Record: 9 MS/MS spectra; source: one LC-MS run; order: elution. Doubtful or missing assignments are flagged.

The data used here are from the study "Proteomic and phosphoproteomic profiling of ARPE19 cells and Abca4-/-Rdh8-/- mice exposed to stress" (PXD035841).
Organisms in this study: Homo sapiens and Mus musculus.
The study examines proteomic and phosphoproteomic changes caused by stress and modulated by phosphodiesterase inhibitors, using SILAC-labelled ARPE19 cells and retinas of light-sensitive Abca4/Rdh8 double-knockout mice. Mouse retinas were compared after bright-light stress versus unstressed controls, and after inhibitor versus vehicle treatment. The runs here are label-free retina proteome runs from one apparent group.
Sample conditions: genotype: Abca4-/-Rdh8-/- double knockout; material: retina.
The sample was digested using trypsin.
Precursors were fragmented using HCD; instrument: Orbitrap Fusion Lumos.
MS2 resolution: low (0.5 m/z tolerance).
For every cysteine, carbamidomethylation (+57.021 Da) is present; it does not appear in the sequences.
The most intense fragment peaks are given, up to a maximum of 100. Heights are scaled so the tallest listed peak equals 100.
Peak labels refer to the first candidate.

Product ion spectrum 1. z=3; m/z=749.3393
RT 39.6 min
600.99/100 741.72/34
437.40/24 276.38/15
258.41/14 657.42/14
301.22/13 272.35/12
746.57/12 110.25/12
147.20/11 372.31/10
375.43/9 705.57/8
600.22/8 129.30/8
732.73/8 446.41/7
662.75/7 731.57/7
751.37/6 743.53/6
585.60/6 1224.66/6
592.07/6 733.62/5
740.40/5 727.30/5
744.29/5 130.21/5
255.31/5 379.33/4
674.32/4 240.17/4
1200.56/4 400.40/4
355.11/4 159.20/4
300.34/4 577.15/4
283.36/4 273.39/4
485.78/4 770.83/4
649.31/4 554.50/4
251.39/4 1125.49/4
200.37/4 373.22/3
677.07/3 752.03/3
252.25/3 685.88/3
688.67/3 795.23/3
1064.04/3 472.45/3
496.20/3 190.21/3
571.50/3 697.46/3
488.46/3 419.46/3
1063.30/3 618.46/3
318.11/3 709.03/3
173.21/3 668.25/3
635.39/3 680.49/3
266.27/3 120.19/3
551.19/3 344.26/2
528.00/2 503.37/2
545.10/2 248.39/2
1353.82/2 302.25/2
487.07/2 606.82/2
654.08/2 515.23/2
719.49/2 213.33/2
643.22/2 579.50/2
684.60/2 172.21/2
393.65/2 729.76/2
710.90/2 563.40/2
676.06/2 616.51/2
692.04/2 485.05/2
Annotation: 147.20 is y1 +K | 276.38 is y2 +E | 375.43 is y3 +V | 472.45 is y4 +P | 746.57 is y6 +CN | 173.21 is b2 +N(+0.98)G | 301.22 is b3 +Q | 400.40 is b4 +V | 258.41 is y2-H2O | 741.72 is b13-H2O++ | 372.31 is a4 | 110.25 is immonium H | 120.19 is immonium F
Peptide: N(+0.98)GQVCFSTQDHKPCNPVEK
Probability correct: 0.90
Runners-up: NGQ(+0.98)VCFSTQDHKPCNPVEK 0.05
Positional isomers that this scan does not fully resolve.
Modified residues: deamidation on N1
Molecular formula: C93H144N28O33S2

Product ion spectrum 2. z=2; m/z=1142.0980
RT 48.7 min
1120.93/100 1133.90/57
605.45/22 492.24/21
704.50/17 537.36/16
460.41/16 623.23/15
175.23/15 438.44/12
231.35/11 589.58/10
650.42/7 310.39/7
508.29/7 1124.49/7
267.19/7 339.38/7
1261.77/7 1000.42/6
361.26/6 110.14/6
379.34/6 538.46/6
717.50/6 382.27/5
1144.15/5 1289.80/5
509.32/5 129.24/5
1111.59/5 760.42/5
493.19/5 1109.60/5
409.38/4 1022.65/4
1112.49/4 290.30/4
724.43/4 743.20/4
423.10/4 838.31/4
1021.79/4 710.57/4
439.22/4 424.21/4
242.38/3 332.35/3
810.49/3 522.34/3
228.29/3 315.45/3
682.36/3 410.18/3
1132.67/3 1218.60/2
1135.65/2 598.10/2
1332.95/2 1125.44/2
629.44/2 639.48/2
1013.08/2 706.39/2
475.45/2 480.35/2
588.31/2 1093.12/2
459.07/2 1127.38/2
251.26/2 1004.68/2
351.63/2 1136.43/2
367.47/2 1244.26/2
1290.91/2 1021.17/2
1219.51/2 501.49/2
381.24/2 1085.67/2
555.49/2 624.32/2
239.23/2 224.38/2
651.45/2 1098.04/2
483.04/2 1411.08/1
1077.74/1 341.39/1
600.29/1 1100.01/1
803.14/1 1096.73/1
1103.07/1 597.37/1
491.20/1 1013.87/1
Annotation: 175.23 is y1 +R | 290.30 is y2 +D | 460.41 is y4 +GI | 589.58 is y5 +E | 760.42 is y6 +K(+43.01) | 1261.77 is y11 | 1332.95 is y12 +A | 1021.79 is y18++ | 242.38 is b2 +IK | 379.34 is b3 +H | 508.29 is b4 +E | 623.23 is b5 +D | 724.43 is b6 +T | 1022.65 is b9 +NLA | 1109.60 is b10 +S | 361.26 is b3-H2O | 605.45 is b5-H2O | 706.39 is b6-H2O | 480.35 is a4 | 810.49 is a7 | 110.14 is immonium H | 624.32 is b5 M+1
Peptide: IKHEDTNLASSTIIK(+43.01)EGIDR
Probability correct: 0.85
Runners-up: none of these 0.15
Modified residues: carbamylation on K15
Molecular formula: C96H163N29O35
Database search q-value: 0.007

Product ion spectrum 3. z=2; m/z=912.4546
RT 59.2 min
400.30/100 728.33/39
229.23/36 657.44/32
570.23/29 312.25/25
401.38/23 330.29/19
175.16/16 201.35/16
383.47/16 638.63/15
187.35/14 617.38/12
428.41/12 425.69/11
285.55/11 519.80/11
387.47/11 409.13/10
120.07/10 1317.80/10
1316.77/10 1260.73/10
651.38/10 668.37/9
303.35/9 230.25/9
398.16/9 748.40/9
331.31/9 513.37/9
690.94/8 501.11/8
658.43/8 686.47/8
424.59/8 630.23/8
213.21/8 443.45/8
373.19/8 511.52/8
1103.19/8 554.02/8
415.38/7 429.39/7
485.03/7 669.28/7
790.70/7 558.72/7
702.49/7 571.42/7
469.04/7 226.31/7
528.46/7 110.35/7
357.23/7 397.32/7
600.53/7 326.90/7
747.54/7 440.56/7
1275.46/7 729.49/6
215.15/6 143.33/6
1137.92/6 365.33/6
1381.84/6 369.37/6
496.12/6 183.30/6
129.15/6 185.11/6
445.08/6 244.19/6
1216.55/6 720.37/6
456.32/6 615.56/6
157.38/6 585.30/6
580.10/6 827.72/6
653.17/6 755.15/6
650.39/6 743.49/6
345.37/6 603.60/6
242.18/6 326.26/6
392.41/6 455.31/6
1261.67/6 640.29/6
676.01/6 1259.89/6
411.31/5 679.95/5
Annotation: 175.16 is y1 +R | 303.35 is y2 +Q | 400.30 is y3 +P | 513.37 is y4 +L | 657.44 is y6 +SG | 728.33 is y7 +A | 690.94 is y13++ | 747.54 is y14++ +I | 229.23 is b2 +VE | 330.29 is b3 +T | 443.45 is b4 +I | 686.47 is b7 +GDA | 312.25 is b3-H2O | 668.37 is b7-H2O | 415.38 is a4 | 401.38 is y3 M+1 | 729.49 is y7 M+1
Peptide: VETIGDAYM(+15.99)VASGLPQR selected as M+1
Probability correct: 0.99
Modified residues: oxidation on M9
Molecular formula: C78H127N21O27S
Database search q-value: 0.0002

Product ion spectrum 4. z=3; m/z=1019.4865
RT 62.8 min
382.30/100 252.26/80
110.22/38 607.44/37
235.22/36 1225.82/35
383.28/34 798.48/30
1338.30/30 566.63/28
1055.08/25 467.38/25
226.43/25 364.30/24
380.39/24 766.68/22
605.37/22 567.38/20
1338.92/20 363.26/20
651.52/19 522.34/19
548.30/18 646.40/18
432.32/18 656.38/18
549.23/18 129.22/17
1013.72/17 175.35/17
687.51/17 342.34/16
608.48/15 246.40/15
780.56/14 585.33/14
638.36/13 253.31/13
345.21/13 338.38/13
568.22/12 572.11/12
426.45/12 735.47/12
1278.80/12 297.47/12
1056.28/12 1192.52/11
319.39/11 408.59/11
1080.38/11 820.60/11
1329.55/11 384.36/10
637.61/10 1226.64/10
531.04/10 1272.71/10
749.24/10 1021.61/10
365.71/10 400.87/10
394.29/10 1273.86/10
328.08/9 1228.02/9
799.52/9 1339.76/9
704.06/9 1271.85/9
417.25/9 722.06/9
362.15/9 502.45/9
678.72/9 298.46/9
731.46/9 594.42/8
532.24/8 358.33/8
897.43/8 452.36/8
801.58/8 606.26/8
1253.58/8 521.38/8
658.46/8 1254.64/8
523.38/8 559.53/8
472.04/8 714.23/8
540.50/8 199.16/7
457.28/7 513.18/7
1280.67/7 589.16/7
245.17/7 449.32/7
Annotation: 175.35 is y1 +R | 522.34 is y4 +EFA | 651.52 is y5 +E | 798.48 is y6 +F | 897.43 is y7 +V | 449.32 is y7++ | 1055.08 is y18++ | 1225.82 is y21++ +PED | 1338.30 is y23++ +PQ | 245.17 is b2 +LM | 382.30 is b3 +H | 607.44 is b5 +PQ | 417.25 is b7++ +PE | 780.56 is b14++ | 1280.67 is y22-H2O++ | 364.30 is b3-H2O | 722.06 is b13-H2O++ | 687.51 is b12++ or b6-NH3 | 1013.72 is precursor-H2O+++ | 110.22 is immonium H | 383.28 is b3 M+1 | 608.48 is b5 M+1 | 799.52 is y6 M+1
Peptide: LMHPQPEDPAKESVQDEN(+0.98)LVFEEFAR
Probability correct: 0.50
Runners-up: LMHPQPEDPAKESVQ(+0.98)DENLVFEEFAR 0.40; none of these 0.10
Positional isomers that this scan does not fully resolve.

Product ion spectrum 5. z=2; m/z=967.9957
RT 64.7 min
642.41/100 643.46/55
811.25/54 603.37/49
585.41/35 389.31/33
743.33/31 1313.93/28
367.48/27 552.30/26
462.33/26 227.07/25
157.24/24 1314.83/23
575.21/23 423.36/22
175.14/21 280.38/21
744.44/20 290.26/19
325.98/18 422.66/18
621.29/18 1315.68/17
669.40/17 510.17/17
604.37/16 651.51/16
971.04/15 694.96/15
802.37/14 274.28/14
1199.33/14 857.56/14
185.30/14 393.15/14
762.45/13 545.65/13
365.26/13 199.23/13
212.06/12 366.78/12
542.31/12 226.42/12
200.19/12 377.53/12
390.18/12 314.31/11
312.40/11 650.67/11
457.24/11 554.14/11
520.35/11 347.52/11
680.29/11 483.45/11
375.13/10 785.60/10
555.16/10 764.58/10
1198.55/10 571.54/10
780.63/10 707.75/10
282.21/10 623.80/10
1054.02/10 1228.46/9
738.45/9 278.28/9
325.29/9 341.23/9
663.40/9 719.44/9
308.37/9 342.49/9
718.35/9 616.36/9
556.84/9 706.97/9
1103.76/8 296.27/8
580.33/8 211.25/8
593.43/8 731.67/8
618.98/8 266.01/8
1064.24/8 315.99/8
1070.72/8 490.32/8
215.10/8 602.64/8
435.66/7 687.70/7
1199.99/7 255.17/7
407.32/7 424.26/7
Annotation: 175.14 is y1 +R | 290.26 is y2 +D | 389.31 is y3 +V | 642.41 is y6 +PGV | 743.33 is y7 +T | 857.56 is y8 +N | 1198.55 is y11 +EVI | 762.45 is y14++ +PID | 811.25 is y15++ +P | 227.07 is b2 +EP | 314.31 is b3 +S | 621.29 is b6 +PPI | 296.27 is b3-H2O | 393.15 is b4-H2O | 490.32 is b5-H2O | 603.37 is b6-H2O | 718.35 is b7-H2O | 199.23 is a2 | 593.43 is a6 | 390.18 is y3 M+1 | 604.37 is b6-H2O M+1 | 643.46 is y6 M+1
Peptide: EPSPPIDEVINTPGVVDR selected as M+1
Probability correct: 0.70
Runners-up: EPSPPIDEVIN(+0.98)TPGVVDR 0.15; none of these 0.15
Deamidation and a 13C precursor both add about 1 Da.

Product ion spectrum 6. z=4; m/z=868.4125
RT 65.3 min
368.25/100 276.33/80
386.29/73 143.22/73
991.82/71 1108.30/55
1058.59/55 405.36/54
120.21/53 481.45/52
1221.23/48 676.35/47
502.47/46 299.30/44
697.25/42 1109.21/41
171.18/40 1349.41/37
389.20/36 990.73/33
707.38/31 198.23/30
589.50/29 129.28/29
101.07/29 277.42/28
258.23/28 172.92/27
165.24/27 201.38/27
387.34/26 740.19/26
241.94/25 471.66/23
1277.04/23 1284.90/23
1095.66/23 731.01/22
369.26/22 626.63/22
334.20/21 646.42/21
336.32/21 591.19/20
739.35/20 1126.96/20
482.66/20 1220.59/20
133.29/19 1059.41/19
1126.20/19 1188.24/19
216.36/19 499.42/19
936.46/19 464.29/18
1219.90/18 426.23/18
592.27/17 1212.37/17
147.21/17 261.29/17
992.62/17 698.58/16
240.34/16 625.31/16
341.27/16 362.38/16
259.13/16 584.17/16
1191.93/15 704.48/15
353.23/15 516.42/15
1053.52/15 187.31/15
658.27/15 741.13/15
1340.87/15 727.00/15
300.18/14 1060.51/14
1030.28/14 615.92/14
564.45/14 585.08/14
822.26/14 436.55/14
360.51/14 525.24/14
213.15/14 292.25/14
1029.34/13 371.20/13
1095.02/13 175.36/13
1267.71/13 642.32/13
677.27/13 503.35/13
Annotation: 147.21 is y1 +K | 261.29 is y2 +N | 362.38 is y3 +T | 525.24 is y4 +Y | 697.25 is y6 +AT | 1126.20 is y19++ | 1191.93 is y20++ +M | 171.18 is b2 +GL | 299.30 is b3 +Q | 386.29 is b4 +S | 499.42 is b5 +I | 646.42 is b6 +F | 368.25 is b4-H2O | 143.22 is a2 | 120.21 is immonium F | 369.26 is b4-H2O M+1 | 387.34 is b4 M+1
Peptide: GLQSIFQEQGMTESVHTWQDHGYLATYTNK selected as M+1
Probability correct: 0.80
Runners-up: none of these 0.20

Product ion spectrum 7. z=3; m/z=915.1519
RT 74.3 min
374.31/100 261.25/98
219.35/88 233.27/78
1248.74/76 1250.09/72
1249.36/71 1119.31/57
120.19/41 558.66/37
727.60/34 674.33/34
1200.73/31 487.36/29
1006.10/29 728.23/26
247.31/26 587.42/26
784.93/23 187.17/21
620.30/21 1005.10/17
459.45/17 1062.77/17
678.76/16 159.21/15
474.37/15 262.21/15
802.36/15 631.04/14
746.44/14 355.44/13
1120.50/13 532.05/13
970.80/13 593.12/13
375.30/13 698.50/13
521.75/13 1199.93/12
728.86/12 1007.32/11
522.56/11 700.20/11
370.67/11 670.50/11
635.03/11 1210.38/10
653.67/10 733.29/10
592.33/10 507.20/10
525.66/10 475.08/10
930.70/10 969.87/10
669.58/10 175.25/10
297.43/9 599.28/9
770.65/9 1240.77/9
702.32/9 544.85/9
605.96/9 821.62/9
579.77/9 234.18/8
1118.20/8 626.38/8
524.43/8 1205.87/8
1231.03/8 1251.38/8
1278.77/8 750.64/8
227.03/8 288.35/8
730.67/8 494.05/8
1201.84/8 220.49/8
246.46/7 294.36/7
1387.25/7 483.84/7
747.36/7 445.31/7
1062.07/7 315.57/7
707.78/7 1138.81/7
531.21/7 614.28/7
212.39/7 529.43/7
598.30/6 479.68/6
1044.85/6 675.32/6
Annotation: 175.25 is y1 +R | 288.35 is y2 +L | 474.37 is y4 +SV | 587.42 is y5 +L | 294.36 is y5++ | 674.33 is y6 +S | 802.36 is y7 +Q | 930.70 is y9 +GA | 969.87 is y18++ | 1062.07 is y20++ +IA | 1248.74 is y23++ +PYL | 247.31 is b2 +FV | 507.20 is b4 +PY | 620.30 is b5 +L | 733.29 is b6 +I | 728.86 is b13++ | 635.03 is y12-H2O++ | 1278.77 is b12-H2O | 219.35 is a2 | 592.33 is a5 | 120.19 is immonium F | 675.32 is y6 M+1
Peptide: FVPYLIAGIQHGCQDIGAQSLSVLR selected as M+1
Probability correct: 0.70
Runners-up: FVPYLIAGIQHGCQ(+0.98)DIGAQSLSVLR 0.15; none of these 0.15
Deamidation and a 13C precursor both add about 1 Da.

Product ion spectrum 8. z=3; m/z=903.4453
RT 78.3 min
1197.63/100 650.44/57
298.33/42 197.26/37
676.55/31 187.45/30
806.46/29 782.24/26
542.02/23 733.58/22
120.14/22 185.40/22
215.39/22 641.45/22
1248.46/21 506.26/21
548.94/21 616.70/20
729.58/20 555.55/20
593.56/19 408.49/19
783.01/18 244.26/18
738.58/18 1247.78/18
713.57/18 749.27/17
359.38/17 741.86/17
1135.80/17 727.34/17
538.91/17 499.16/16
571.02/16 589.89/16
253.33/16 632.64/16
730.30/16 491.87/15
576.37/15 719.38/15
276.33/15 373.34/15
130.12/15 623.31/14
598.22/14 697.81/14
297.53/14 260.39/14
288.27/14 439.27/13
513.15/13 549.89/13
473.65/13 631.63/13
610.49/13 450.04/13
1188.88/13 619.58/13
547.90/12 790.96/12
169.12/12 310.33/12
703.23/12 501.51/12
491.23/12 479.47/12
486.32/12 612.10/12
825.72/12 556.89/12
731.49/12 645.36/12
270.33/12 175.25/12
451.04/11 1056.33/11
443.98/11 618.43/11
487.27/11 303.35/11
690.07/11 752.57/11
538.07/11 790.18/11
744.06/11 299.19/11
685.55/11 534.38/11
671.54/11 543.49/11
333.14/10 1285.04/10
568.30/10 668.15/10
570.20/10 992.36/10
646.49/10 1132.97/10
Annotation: 260.39 is y2 +IK | 373.34 is y3 +L
Peptide: EESSSESGTEEVATVKIQEAEGGLIK selected as M+1
Probability correct: 0.20
Runners-up: LTTPTYGDLNHLVSATMSGVTTCLR 0.10; none of these 0.70
More than one peptide fits the precursor and some of the fragments.

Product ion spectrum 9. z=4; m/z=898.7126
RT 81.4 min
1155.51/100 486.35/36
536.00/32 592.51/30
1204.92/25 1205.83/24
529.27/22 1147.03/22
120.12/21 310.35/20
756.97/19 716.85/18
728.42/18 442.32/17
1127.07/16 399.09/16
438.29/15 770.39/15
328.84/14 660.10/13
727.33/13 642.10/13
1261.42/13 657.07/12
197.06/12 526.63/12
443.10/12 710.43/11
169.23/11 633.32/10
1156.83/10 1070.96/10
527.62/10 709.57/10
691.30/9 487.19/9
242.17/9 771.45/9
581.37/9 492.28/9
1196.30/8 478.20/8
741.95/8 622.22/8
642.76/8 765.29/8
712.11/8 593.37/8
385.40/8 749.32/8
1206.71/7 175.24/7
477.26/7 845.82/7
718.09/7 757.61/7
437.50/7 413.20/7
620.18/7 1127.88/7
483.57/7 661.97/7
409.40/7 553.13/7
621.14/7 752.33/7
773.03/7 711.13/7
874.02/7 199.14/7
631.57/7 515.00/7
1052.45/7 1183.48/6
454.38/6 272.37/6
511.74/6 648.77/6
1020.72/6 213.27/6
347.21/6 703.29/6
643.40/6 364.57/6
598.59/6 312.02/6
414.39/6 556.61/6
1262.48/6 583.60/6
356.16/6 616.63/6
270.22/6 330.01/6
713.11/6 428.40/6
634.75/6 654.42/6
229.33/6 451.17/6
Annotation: 175.24 is y1 +R | 442.32 is y4 +PGL | 529.27 is y5 +S | 770.39 is y7 +QL | 1020.72 is y9 +IH | 660.10 is y12++ +AQV | 716.85 is y13++ +N | 1127.07 is y21++ | 1204.92 is y23++ +VG | 1261.42 is y24++ +L | 242.17 is b2 +QL | 727.33 is b7 | 486.35 is b9++ +FP | 536.00 is b10++ +V | 1183.48 is b11 +L | 592.51 is b11++ | 1052.45 is b10-H2O | 642.10 is y6 or b12++ | 1155.51 is y22++ or y33+++ | 120.12 is immonium F | 771.45 is y7 M+1
Peptide: QLSPTEAFPVLVGDMDN(+0.98)SGSLNAQVIHQLSPGLR
Probability correct: 0.50
Runners-up: QLSPTEAFPVLVGDMDNSGSLNAQVIHQLSPGLR selected as M+1 0.15; QLSPTEAFPVLVGDMDNSGSLN(+0.98)AQVIHQLSPGLR 0.10; none of these 0.25